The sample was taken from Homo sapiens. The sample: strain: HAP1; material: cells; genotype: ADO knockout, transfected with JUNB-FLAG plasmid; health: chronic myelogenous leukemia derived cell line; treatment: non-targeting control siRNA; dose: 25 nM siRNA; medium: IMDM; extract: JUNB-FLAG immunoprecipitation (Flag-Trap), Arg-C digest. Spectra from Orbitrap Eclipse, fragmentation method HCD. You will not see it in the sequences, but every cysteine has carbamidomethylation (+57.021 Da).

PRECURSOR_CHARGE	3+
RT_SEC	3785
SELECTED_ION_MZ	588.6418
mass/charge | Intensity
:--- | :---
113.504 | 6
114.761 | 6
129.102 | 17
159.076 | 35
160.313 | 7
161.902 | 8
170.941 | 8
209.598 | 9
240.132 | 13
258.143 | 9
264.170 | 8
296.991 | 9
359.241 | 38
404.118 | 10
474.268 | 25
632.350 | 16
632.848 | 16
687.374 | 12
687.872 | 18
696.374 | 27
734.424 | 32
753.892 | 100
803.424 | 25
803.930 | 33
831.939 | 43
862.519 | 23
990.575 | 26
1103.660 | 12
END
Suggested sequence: TGVDQCIQKFLDIAR [high]
Modifications: only the fixed ones
Error: -0.0 ppm
Matched intensity: 85%
Cleavages seen: 11 of 14
Protein's organism: Homo sapiens
Observed mass: 1762.904 Da
Residues the ladder does not order: F10-L11, I13-R15
Identified fragments: y3 at 359.241 | y4 at 474.268 | y6 at 734.424 | y7 at 862.519 | y8 at 990.575 | y9 at 1103.660 | y10^2 at 632.350 | y11^2 at 696.374 | y12^2 at 753.892 | y13^2 at 803.424 | y14^2 at 831.939 | b2 at 159.076 | b3 at 258.143 | y11-H2O^2 at 687.374 | y11-NH3^2 at 687.872 | b3-H2O at 240.132 | y10^2 isotope at 632.848 | y13^2 isotope at 803.930